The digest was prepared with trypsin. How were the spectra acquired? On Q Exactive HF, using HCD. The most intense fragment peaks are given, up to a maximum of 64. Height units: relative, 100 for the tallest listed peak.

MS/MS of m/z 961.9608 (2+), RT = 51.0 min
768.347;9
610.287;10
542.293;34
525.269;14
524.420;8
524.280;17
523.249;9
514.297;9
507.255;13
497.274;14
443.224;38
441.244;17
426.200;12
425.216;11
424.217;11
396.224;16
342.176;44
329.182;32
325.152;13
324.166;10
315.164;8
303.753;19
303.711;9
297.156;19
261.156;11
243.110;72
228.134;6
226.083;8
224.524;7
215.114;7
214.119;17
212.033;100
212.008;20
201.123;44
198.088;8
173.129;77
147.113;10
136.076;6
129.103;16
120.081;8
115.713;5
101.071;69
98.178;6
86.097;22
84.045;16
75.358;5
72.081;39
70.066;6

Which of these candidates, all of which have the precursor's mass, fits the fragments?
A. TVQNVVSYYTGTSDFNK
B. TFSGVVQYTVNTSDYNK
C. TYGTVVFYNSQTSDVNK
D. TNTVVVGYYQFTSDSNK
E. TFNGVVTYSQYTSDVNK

TVQNVVSYYTGTSDFNK (A). b and y ions with a match: 9 for A, 3 for B, 2 for C, 2 for D and 2 for E.

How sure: almost certain, 99%
Assigned peaks:
  72.08 imm. V
  84.05 imm. Q-NH3
  101.07 imm. Q
  120.08 imm. F
  129.10 y1-H2O
  136.08 imm. Y
  147.11 y1
  173.13 a2
  201.12 b2
  261.16 y2
  329.18 b3
  342.18 internal-VQN
  425.22 b4-H2O
  426.20 b4-NH3
  441.24 internal-VQNV
  443.22 b4
  514.30 a5
  523.25 y4
  524.28 b5-H2O
  525.27 b5-NH3
  542.29 b5
  610.29 y5
  768.35 y7